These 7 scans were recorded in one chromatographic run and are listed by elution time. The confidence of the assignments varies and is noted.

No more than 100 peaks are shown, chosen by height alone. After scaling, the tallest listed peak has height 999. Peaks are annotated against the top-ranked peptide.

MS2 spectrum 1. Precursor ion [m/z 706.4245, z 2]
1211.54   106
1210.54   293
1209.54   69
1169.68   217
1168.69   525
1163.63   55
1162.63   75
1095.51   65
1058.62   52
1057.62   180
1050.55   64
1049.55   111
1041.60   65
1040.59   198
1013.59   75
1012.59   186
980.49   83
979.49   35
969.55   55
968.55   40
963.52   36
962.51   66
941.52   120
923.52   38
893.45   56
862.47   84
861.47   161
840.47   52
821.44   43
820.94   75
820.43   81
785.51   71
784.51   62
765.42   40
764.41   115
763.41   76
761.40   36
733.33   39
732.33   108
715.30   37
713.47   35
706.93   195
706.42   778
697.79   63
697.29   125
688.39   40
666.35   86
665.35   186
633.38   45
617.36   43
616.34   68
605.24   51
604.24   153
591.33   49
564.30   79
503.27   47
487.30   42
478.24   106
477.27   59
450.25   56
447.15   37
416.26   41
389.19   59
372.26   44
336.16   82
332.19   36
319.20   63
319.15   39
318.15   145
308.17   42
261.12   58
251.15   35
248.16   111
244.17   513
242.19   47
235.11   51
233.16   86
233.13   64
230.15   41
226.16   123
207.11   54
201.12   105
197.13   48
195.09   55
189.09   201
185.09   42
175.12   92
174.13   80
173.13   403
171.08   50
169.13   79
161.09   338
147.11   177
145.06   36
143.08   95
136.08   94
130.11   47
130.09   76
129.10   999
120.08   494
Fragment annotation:
m/z 129.10: y1-18
m/z 1168.69: b11
m/z 244.17: y2
m/z 120.08: immonium F
m/z 1169.68: b11+i
m/z 1040.59: b10
m/z 1012.59: a10
m/z 147.11: y1
m/z 226.16: y2-18
m/z 941.52: b9
m/z 130.09: y1-17
m/z 1013.59: a10+i
m/z 1041.60: b10+i
m/z 389.19: b3
m/z 840.47: b8
m/z 130.11: y1-18+i
m/z 372.26: y3
m/z 923.52: b9-18
Sequence: (fo)-FGRPLLGATVKPK
Reliability: 0.60

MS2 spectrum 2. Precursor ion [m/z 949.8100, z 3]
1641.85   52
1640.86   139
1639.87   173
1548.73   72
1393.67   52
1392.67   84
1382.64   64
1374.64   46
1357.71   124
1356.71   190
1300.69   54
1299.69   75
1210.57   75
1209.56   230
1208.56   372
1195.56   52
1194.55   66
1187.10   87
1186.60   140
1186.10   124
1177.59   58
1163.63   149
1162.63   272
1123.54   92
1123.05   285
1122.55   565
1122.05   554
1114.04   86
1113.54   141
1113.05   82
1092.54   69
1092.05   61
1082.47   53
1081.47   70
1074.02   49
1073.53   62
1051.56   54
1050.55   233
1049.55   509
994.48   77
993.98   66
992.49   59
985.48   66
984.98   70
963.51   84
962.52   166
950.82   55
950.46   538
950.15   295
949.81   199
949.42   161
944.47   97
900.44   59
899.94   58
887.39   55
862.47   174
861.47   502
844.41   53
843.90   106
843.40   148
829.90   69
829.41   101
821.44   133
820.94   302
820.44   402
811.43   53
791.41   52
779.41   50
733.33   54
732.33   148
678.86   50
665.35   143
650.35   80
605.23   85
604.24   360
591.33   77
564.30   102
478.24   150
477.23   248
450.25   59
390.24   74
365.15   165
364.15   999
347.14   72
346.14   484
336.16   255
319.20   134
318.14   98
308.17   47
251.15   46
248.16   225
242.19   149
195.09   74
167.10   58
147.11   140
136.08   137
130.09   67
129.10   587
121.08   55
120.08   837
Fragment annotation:
m/z 364.15: b3
m/z 120.08: immonium F
m/z 129.10: y1-18
m/z 1122.55: y22(2+)+i
m/z 1122.05: y22(2+)
m/z 1049.55: y11
m/z 861.47: y9
m/z 346.14: b3-18
m/z 820.44: y17(2+)
m/z 1208.56: b10
m/z 604.24: int(PYNND)
m/z 820.94: y17(2+)+i
m/z 950.15: precursor(3+)+i
m/z 1123.05: y22(2+)+2i
m/z 1162.63: y12
m/z 336.16: a3
m/z 477.23: b4
m/z 1050.55: y11+i
m/z 1209.56: b10+i
m/z 248.16: y2
m/z 949.81: precursor(3+)
m/z 1356.71: y14
m/z 862.47: y9+i
m/z 1639.87: y17
m/z 962.52: y10
m/z 365.15: b3+i
m/z 478.24: int(PSVGH)
m/z 242.19: int(IK)
m/z 1163.63: y12+i
m/z 843.40: b15(2+)
m/z 665.35: y7
m/z 1113.54: y22-17(2+)
m/z 147.11: y1
m/z 1640.86: y17+i
m/z 136.08: immonium Y
m/z 319.20: y3
m/z 821.44: y17(2+)+2i
m/z 1357.71: y14+i
m/z 843.90: b15(2+)+i
m/z 564.30: y6
m/z 1123.54: y22(2+)+3i
m/z 1114.04: y22-17(2+)+i
m/z 1113.05: y22-18(2+)
m/z 650.35: y13(2+)
m/z 591.33: int(PSVGHL)
m/z 994.48: b18(2+)+i
m/z 1299.69: y13
m/z 1210.57: b10+2i
m/z 195.09: int(GH)
m/z 390.24: y4
m/z 1548.73: b14
m/z 347.14: b3-18+i
m/z 984.98: b18-18(2+)
m/z 1092.54: b20(2+)+i
m/z 130.09: y1-17
m/z 985.48: b18-18(2+)+i
m/z 993.98: b18(2+)
m/z 1073.53: y21(2+)
m/z 1092.05: b20(2+)
m/z 900.44: b16(2+)+i
m/z 899.94: b16(2+)
m/z 121.08: immonium F+i
m/z 1051.56: y11+2i
m/z 1300.69: y13+i
m/z 811.43: y17-18(2+)
m/z 844.41: b15(2+)+2i
m/z 678.86: y14(2+)
m/z 1074.02: y21(2+)+i
m/z 308.17: int(GHL)
m/z 251.15: int(HL)
m/z 1374.64: b12-18
Sequence: (fo)-TSFIKPYNNDPSVGHLSTPVTSSAATK
Reliability: 0.45
Could also be: TS(fo)FIKPYNNDPSVGHLSTPVTSSAATK (confidence 0.20); T(fo)SFIKPYNNDPSVGHLSTPVTSSAATK (confidence 0.15)
Too few site-determining ions to place the modification firmly.
Source protein: Photosystem I reaction center subunit XI (psaL, A0A6B7II19) | Protein positions: 2-28

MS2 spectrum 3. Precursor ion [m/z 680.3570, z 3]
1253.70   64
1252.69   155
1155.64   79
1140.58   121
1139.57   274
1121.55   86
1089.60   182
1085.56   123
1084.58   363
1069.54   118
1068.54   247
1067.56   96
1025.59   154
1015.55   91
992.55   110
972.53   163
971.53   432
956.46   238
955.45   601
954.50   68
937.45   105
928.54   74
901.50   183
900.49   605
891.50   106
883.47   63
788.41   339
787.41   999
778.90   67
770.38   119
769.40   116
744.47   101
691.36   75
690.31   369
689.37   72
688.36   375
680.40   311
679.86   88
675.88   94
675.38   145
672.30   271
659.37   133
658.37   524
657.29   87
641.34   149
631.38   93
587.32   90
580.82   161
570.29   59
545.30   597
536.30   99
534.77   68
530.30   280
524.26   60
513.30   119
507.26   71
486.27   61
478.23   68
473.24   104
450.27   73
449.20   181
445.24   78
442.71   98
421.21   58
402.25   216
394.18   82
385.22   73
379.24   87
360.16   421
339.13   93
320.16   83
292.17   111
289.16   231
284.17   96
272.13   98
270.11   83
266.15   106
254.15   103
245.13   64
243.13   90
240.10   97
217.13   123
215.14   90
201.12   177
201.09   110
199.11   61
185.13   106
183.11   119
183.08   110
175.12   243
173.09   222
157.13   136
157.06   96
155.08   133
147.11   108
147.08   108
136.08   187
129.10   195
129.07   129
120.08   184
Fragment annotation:
m/z 787.41: y6
m/z 900.49: y7
m/z 955.45: b9
m/z 658.37: y5
m/z 971.53: y8
m/z 690.31: b6
m/z 788.41: y6+i
m/z 530.30: y4
m/z 1139.57: b11
m/z 672.30: b6-18
m/z 1068.54: b10
m/z 175.12: y1
m/z 956.46: b9+i
m/z 289.16: y2
m/z 402.25: y3
m/z 136.08: immonium Y
m/z 901.50: y7+i
m/z 972.53: y8+i
m/z 1252.69: y11
m/z 641.34: y5-17
m/z 675.38: y12(2+)
m/z 157.13: int(AL-28)
m/z 155.08: int(PG)
m/z 659.37: y5+i
m/z 1140.58: b11+i
m/z 770.38: y6-17
m/z 1069.54: b10+i
m/z 769.40: y6-18
m/z 292.17: b2
m/z 185.13: int(AL)
m/z 266.15: int(PPA)
m/z 937.45: b9-18
m/z 442.71: b8(2+)
m/z 675.88: y12(2+)+i
m/z 215.14: int(LE-28)
m/z 243.13: int(LE)
m/z 379.24: int(PPAL)
m/z 1121.55: b11-18
m/z 270.11: int(PGS(fo))
m/z 394.18: b7(2+)
m/z 1155.64: y10
m/z 691.36: b13(2+)
m/z 450.27: int(PPALA)
m/z 385.22: y3-17
m/z 534.77: b10(2+)
m/z 954.50: y8-17
m/z 478.23: b9(2+)
m/z 1253.70: y11+i
m/z 883.47: y7-17
m/z 486.27: y8(2+)
m/z 570.29: b11(2+)
m/z 421.21: b3
Sequence: KYEPGS(fo)PPALALEQQINR
Reliability: 0.40
Could also be: (fo)-KYEPGSPPALALEQQINR (confidence 0.05)
Too few site-determining ions to place the modification firmly.

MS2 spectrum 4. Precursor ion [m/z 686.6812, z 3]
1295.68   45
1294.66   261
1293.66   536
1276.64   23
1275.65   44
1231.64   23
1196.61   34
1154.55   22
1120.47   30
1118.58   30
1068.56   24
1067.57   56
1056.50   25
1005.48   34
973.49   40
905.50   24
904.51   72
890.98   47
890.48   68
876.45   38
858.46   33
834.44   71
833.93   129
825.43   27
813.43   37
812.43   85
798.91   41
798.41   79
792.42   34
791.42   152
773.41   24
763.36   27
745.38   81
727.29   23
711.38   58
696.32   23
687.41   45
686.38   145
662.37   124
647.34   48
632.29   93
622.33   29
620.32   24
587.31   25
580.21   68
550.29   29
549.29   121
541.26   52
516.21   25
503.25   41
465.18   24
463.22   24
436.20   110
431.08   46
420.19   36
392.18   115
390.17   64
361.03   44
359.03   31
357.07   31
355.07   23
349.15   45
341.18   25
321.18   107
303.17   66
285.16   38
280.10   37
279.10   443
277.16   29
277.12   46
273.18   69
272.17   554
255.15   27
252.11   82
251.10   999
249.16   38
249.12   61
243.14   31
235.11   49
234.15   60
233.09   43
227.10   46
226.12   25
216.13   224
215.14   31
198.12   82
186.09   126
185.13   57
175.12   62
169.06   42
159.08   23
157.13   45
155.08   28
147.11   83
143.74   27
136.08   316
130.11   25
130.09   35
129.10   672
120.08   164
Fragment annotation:
m/z 251.10: a2
m/z 129.10: y1-18
m/z 1293.66: y11
m/z 279.10: b2
m/z 136.08: immonium Y
m/z 1294.66: y11+i
m/z 216.13: y2-18
m/z 791.42: y7
m/z 833.93: y15(2+)
m/z 662.37: y6
m/z 549.29: y5
m/z 392.18: b3
m/z 436.20: y4
m/z 321.18: y3
m/z 632.29: int(PEYLE)
m/z 147.11: y1
m/z 252.11: a2+i
m/z 745.38: int(PEYLEI)
m/z 798.41: y14(2+)
m/z 904.51: y8
m/z 834.44: y15(2+)+i
m/z 890.48: y16(2+)
m/z 303.17: y3-18
m/z 390.17: int(PEY)
m/z 234.15: y2
m/z 711.38: y12(2+)
m/z 185.13: int(LA)
m/z 1067.57: y9
m/z 647.34: y11(2+)
m/z 890.98: y16(2+)+i
m/z 227.10: int(PE)
m/z 157.13: int(LA-28)
m/z 1275.65: y11-18
m/z 798.91: y14(2+)+i
m/z 249.16: int(YL-28)
m/z 280.10: b2+i
m/z 130.09: y1-17
m/z 1196.61: y10
m/z 792.42: y7+i
m/z 215.14: int(LE-28)
m/z 243.14: int(LE)
m/z 550.29: y5+i
m/z 277.16: int(YL)
m/z 825.43: y15-17(2+)
m/z 130.11: y1-18+i
m/z 463.22: b4
m/z 905.50: y8+i
m/z 773.41: y7-18
m/z 1068.56: y9+i
m/z 159.08: int(AS)
m/z 1276.64: y11-17
m/z 1154.55: b10
Sequence: DYLASSKPEYLEIIN(deam)SSK
Reliability: 0.99
Source protein: ATP synthase subunit alpha (atpA, A0A6B7IHV9) | Protein positions: 461-478

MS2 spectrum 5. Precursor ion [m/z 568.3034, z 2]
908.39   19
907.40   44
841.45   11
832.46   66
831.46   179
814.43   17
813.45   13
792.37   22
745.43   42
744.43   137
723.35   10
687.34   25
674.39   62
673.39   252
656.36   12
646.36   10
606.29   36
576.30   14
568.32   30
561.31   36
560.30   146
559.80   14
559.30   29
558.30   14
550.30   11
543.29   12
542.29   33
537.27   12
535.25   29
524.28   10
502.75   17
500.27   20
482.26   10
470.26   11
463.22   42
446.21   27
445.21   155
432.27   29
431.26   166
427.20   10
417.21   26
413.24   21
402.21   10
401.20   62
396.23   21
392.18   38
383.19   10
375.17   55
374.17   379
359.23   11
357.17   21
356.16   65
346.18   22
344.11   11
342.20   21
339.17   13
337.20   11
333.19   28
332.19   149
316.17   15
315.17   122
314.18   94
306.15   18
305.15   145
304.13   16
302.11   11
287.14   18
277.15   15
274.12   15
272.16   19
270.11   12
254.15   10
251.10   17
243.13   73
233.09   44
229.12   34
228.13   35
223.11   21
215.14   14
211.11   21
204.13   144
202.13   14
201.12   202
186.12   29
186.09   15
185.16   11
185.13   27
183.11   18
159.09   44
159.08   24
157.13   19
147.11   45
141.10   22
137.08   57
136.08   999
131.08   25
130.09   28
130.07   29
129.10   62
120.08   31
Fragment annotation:
m/z 136.08: immonium Y
m/z 374.17: b3-18
m/z 673.39: y6
m/z 201.12: int(EV-28)
m/z 831.46: y8
m/z 431.26: y4
m/z 445.21: b4-18
m/z 332.19: y3
m/z 560.30: y5
m/z 305.15: b2
m/z 204.13: y2
m/z 744.43: y7
m/z 315.17: y3-17
m/z 243.13: int(LE)
m/z 832.46: y8+i
m/z 674.39: y6+i
m/z 129.10: y1-18
m/z 401.20: int(SALE)
m/z 137.08: immonium Y+i
m/z 375.17: b3-18+i
m/z 147.11: y1
m/z 233.09: int(YS-18)
m/z 745.43: y7+i
m/z 463.22: b4
m/z 392.18: b3
m/z 561.31: y5+i
m/z 228.13: int(VQ)
m/z 229.12: int(EV)
m/z 542.29: y5-18
m/z 559.30: precursor-18(2+)
m/z 186.12: y2-18
m/z 432.27: y4+i
m/z 333.19: y3+i
m/z 130.09: y1-17
m/z 185.13: int(AL)
m/z 446.21: b4-18+i
m/z 687.34: b6-18
m/z 131.08: int(SA-28)
m/z 159.08: int(SA)
m/z 223.11: int(YS-28)
m/z 342.20: int(LEV)
m/z 357.17: int(EVQ)
m/z 211.11: int(EV-18)
m/z 413.24: int(ALEV)
m/z 157.13: int(AL-28)
m/z 272.16: int(SAL)
m/z 306.15: b2+i
m/z 287.14: b2-18
m/z 251.10: int(YS)
m/z 814.43: y8-17
m/z 316.17: y3-17+i
m/z 277.15: a2
m/z 186.09: int(QG)
m/z 576.30: b5
m/z 559.80: precursor-18(2+)+i
m/z 558.30: b5-18
m/z 215.14: int(LE-28)
m/z 202.13: int(EV-28)+i
m/z 813.45: y8-18
m/z 339.17: int(EVQ-18)
m/z 543.29: y5-18+i
m/z 656.36: y6-17
m/z 470.26: int(LEVQ)
m/z 337.20: y6(2+)
m/z 254.15: int(SAL-18)
m/z 402.21: int(SALE)+i
Sequence: (fo)-IYSALEVQGK
Reliability: 0.85
Source protein: ATP synthase subunit beta (atpB, A0A6B7ILI1) | Protein positions: 37-46

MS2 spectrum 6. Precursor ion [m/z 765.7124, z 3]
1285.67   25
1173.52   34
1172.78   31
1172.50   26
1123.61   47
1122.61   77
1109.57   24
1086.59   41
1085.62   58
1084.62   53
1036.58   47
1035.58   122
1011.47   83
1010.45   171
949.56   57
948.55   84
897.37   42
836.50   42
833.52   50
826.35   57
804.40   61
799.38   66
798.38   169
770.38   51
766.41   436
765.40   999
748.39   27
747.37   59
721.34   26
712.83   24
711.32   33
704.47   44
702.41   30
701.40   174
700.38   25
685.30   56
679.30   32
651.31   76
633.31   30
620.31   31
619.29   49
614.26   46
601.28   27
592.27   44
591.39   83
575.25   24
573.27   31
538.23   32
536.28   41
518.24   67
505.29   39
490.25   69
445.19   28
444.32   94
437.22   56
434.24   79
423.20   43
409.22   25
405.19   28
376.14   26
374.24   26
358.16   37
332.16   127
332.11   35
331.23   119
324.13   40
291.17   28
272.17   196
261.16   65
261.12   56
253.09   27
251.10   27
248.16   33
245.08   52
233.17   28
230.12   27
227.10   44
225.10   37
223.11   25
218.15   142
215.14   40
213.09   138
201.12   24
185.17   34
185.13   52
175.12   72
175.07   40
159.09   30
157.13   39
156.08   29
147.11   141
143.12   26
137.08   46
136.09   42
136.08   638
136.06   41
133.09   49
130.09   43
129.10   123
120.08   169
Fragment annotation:
m/z 136.08: immonium Y
m/z 1010.45: b9
m/z 798.38: b7
m/z 120.08: immonium F
m/z 218.15: y2
m/z 147.11: y1
m/z 213.09: int(PD)
m/z 129.10: y1-18
m/z 1035.58: y9
m/z 331.23: y3
m/z 444.32: y4
m/z 948.55: y8
m/z 591.39: y5
m/z 1122.61: y10
m/z 651.31: b6
m/z 799.38: b7+i
m/z 261.16: int(LF)
m/z 437.22: b4
m/z 185.13: b2
m/z 245.08: int(DE)
m/z 770.38: a7
m/z 833.52: y7
m/z 1036.58: y9+i
m/z 1123.61: y10+i
m/z 137.08: immonium Y+i
m/z 704.47: y6
m/z 423.20: int(AN(deam)HV)
m/z 130.09: y1-17
m/z 536.28: b5
m/z 175.07: int(SS)
m/z 324.13: int(AN(deam)H)
m/z 157.13: a2
m/z 225.10: int(N(deam)H-28)
m/z 358.16: int(DEL)
m/z 1173.52: b10
m/z 633.31: b6-18
m/z 233.17: int(LF-28)
m/z 251.10: int(YS)
m/z 253.09: int(N(deam)H)
m/z 374.24: int(LFI)
m/z 409.22: a4
m/z 223.11: int(YS-28)
m/z 1285.67: y11
m/z 201.12: y2-17
Sequence: IAN(deam)HVDFPDYSSDELFIIAK
Reliability: 0.95
Source protein: Conserved protein CbbX (cbbX, A0A6B7IL28) | Protein positions: 202-221

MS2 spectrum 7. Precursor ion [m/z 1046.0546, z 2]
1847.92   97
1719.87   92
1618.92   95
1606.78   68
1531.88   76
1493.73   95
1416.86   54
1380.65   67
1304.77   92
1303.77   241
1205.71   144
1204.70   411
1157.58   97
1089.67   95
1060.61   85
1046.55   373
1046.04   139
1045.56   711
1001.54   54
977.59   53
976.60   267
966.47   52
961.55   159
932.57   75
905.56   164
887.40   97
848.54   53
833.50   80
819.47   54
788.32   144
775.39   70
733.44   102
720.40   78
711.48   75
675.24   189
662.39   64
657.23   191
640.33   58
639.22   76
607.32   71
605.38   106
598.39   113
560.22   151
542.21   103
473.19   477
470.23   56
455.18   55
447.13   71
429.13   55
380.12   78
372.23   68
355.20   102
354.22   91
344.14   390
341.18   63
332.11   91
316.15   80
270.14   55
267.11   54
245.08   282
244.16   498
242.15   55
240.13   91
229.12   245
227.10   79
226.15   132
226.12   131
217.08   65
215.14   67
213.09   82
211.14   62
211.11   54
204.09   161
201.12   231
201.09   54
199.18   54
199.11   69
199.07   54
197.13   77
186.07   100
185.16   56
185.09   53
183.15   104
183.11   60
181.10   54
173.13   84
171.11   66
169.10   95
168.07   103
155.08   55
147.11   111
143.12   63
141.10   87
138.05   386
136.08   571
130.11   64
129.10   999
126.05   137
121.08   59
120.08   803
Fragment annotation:
m/z 129.10: y1-18
m/z 244.16: y2
m/z 473.19: b4
m/z 1204.70: y11
m/z 344.14: b3
m/z 245.08: int(DE)
m/z 976.60: y9
m/z 229.12: b2
m/z 1303.77: y12
m/z 201.12: a2
m/z 657.23: b6-18
m/z 675.24: b6
m/z 905.56: y8
m/z 560.22: b5
m/z 1205.71: y11+i
m/z 788.32: b7
m/z 226.15: y2-18
m/z 226.12: int(QP)
m/z 598.39: y5
m/z 147.11: y1
m/z 542.21: b5-18
m/z 355.20: y3-17
m/z 1847.92: b17
m/z 887.40: b8
m/z 1493.73: b14
m/z 1089.67: y10
m/z 1618.92: y15
m/z 1719.87: b16
m/z 1304.77: y12+i
m/z 354.22: y3-18
m/z 332.11: int(DES)
m/z 316.15: a3
m/z 1531.88: y14
m/z 711.48: y6
m/z 447.13: int(DESD)
m/z 1606.78: b15
m/z 372.23: y3
m/z 1380.65: b13
m/z 217.08: int(ES)
m/z 130.11: y1-18+i
m/z 455.18: b4-18
m/z 242.15: int(LQ)
m/z 199.07: int(ES-18)
m/z 211.11: b2-18
m/z 1416.86: y13
m/z 977.59: y9+i
m/z 848.54: y7
Sequence: (fo)-SLDESDLVDIAGHILLQPK
Reliability: 0.85
Source protein: Photosystem II cytochrome c550 (psbV, A0A6B7IKI5) | Protein positions: 128-146

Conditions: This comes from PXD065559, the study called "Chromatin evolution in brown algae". The study surveys histone post-translational modifications across brown algae and an outgroup to trace chromatin evolution. Histones from fertile gametophytes of several species were profiled by mass spectrometry to identify modifications, alongside ChIP-seq and RNA-seq. Experimental condition: organism: Undaria pinnatifida; medium: Provasoli enriched seawater; extract: acid-extracted histones, in-gel trypsin digest; method: Orbitrap Astral, data-dependent acquisition. The sample was digested using trypsin. Note that fragmentation was by HCD.